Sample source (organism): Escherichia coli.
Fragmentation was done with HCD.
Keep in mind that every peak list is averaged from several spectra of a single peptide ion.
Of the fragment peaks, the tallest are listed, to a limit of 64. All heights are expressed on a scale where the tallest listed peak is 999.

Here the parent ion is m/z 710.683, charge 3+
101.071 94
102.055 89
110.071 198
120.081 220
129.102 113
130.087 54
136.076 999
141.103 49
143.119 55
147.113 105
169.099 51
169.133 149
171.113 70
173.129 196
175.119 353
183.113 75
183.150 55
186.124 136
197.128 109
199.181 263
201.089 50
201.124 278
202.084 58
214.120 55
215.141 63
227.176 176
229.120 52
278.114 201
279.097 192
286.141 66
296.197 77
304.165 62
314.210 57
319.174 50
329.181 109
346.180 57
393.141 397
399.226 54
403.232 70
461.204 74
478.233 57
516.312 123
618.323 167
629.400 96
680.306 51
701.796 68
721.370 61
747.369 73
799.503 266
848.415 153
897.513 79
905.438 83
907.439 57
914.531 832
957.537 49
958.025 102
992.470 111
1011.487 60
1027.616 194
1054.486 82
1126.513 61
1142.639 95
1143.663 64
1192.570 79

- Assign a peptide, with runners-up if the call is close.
  SLQYLVGGSVDYTEGLEGSR
Confidence: high

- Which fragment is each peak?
  136.076 (imm. Y) | 175.119 (y1) | 201.124 (b2) | 173.129 (a2) | 618.323 (y6) | 848.415 (y8) | 329.181 (b3) | 101.071 (imm. Q) | 102.055 (imm. E) | 183.113 (b2-H2O) | 747.369 (y7) | 1126.513 (y10) | 1011.487 (y9) | 202.084 (int(GGS)) | 214.120 (int(VGG)) | 319.174 (y3)

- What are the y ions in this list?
  y1, y3, y6, y7, y8, y9 and y10.

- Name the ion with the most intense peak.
  At m/z 136.076 the ion is imm. Y, which denotes the immonium ion of tyrosine.

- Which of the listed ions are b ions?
  b2 and b3.